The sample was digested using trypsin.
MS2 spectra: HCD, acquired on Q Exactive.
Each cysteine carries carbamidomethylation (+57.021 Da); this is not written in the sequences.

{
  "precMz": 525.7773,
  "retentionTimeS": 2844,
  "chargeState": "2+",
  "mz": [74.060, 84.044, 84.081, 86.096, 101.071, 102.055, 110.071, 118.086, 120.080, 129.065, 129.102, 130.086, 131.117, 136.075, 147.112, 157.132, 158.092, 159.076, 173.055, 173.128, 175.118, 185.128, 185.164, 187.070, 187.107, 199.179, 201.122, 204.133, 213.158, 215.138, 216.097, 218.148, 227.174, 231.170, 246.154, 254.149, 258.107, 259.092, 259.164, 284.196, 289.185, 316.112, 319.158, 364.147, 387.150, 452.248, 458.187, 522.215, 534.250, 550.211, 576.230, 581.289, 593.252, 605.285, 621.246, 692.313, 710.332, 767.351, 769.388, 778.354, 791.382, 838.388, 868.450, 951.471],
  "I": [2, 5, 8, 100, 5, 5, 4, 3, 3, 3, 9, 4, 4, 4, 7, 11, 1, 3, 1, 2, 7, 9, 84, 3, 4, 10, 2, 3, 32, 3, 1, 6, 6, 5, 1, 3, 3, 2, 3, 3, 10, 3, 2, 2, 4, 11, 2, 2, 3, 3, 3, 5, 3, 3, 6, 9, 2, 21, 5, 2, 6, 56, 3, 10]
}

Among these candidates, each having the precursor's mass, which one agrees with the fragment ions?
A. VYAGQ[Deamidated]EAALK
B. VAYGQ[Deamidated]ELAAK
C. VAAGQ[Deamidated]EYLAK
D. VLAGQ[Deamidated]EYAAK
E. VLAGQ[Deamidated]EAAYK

Chosen: D (VLAGQ[Deamidated]EYAAK). Looking at matched b and y ions, we get 2 for A, 4 for B, 3 for C, 11 for D and 9 for E.

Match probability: 99%
Fragment assignments: 147.112: y1 | 218.148: y2 | 289.185: y3 | 452.248: y4 | 581.289: y5 | 710.332: y6 | 767.351: y7 | 838.388: y8 | 951.471: y9 | 213.158: b2 | 284.196: b3 | 129.102: y1-H2O | 130.086: y1-NH3 | 201.122: y2-NH3 | 185.164: a2 | 101.071: internal-AG-CO | 129.065: internal-AG | 157.132: internal-LA-CO | 159.076: internal-GQ[Deamidated]-CO | 185.128: internal-LA | 187.070: internal-GQ[Deamidated] | 258.107: internal-AGQ[Deamidated] | 259.092: internal-Q[Deamidated]E | 316.112: internal-GQ[Deamidated]E | 364.147: internal-EYA | 387.150: internal-AGQ[Deamidated]E | 84.044: Imm-E-H2O | 84.081: Imm-K-NH3 | 86.096: Imm-L/I | 102.055: Imm-E | 136.075: Imm-Y